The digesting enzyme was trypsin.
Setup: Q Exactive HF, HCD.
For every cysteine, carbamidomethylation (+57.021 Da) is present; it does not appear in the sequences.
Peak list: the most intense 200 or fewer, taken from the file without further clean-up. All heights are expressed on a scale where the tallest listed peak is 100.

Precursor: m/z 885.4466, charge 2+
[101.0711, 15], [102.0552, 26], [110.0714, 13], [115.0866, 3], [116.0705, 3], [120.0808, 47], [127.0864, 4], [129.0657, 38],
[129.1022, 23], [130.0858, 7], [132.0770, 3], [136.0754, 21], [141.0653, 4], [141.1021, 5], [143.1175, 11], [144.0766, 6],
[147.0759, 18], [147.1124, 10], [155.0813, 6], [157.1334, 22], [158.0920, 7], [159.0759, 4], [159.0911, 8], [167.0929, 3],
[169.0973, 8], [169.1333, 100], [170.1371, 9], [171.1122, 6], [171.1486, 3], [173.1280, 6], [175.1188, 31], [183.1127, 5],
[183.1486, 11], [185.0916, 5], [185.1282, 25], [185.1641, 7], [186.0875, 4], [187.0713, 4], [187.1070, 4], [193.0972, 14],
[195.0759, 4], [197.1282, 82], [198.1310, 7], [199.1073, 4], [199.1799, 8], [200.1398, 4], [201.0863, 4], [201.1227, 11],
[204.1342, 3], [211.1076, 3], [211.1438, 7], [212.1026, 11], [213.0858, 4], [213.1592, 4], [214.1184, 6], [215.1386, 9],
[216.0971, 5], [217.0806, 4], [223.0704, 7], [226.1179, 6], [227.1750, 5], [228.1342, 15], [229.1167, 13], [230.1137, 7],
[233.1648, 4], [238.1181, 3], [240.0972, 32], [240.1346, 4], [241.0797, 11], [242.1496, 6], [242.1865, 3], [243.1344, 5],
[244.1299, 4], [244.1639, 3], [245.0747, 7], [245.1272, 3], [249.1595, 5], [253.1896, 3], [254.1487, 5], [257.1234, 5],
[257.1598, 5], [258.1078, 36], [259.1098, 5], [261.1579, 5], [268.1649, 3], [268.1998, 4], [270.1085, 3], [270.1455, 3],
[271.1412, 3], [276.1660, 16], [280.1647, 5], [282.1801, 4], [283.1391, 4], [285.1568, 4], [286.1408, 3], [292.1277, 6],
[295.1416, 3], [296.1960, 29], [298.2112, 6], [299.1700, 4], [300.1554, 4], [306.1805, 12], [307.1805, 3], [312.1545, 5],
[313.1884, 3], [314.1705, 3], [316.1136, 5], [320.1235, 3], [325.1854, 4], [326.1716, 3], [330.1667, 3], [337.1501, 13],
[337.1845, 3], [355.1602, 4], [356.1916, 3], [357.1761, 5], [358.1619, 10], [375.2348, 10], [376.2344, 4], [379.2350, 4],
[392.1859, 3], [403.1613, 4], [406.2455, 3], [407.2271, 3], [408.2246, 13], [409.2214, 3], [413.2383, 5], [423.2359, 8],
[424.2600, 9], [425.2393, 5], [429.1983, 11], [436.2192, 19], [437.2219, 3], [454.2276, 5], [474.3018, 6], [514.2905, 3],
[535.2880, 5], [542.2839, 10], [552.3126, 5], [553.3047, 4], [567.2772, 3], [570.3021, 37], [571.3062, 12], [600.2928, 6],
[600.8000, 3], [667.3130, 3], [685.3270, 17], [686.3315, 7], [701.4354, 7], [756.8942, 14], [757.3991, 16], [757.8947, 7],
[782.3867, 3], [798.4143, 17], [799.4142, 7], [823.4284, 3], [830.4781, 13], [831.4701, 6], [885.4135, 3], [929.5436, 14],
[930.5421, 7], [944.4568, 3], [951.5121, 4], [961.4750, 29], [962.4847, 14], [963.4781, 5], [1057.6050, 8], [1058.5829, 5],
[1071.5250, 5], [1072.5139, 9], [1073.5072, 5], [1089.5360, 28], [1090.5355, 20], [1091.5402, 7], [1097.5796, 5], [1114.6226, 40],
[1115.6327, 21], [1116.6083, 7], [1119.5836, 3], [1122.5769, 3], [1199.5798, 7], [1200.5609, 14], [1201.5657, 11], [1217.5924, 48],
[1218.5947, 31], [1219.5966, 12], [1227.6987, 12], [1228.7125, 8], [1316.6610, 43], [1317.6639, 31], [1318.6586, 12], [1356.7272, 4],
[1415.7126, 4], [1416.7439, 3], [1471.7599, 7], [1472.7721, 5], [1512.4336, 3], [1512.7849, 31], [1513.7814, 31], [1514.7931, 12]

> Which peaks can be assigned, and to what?
* 175.1188 = y1
* 276.1660 = y2
* 423.2359 = y3
* 570.3021 = y4
* 685.3270 = y5
* 798.4143 = y6
* 961.4750 = y7
* 1089.5360 = y8
* 1217.5924 = y9
* 1316.6610 = y10
* 1512.7849 = y12
* 756.8942 = y12²⁺
* 258.1078 = b2
* 355.1602 = b3
* 454.2276 = b4
* 158.0920 = y1-NH3
* 667.3130 = y5-H2O
* 944.4568 = y7-NH3
* 1071.5250 = y8-H2O
* 1072.5139 = y8-NH3
* 1199.5798 = y9-H2O
* 1200.5609 = y9-NH3
* 600.2928 = y9-H2O²⁺
* 240.0972 = b2-H2O
* 241.0797 = b2-NH3
* 337.1501 = b3-H2O
* 436.2192 = b4-H2O
* 535.2880 = b5-H2O
* 102.0552 = a1
* 230.1137 = a2
* 169.1333 = int. PV-CO
* 197.1282 = int. PV
* 200.1398 = int. VQ-CO
* 201.1227 = int. LD-CO
* 226.1179 = int. QP
* 228.1342 = int. VQ
* 229.1167 = int. LD
* 257.1234 = int. QQ
* 292.1277 = int. QY
* 295.1416 = int. FF
* 296.1960 = int. PVV
* 325.1854 = int. QPV
* 356.1916 = int. VQQ
* 552.3126 = int. PVVQQ
* 101.0711 = imm Q
* 120.0808 = imm F
* 136.0754 = imm Y
* 170.1371 = int. PV-CO 13C
* 198.1310 = int. PV 13C
* 259.1098 = b2 13C
* 437.2219 = b4-H2O 13C
* 571.3062 = y4 13C
* 600.8000 = y9-H2O²⁺ 13C
* 686.3315 = y5 13C
* 757.3991 = y12²⁺ 13C
* 757.8947 = y12²⁺ 13C2
* 799.4142 = y6 13C
* 962.4847 = y7 13C
* 1090.5355 = y8 13C
* 1091.5402 = y8 13C2
* 1201.5657 = y9-NH3 13C
* 1218.5947 = y9 13C
* 1219.5966 = y9 13C2
* 1317.6639 = y10 13C
* 1318.6586 = y10 13C2
* 1513.7814 = y12 13C
* 1514.7931 = y12 13C2

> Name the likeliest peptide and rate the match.
1. EQPVVQQYLDFFTR (confidence 0.99)

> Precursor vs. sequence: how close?
Compared with the calculated m/z (885.4465), the error amounts to +0.1 ppm.

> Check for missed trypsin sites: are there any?
None were missed.

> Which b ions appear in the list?
b2, b3 and b4.

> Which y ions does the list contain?
y1, y2, y3, y4, y5, y6, y7, y8, y9, y10 and y12.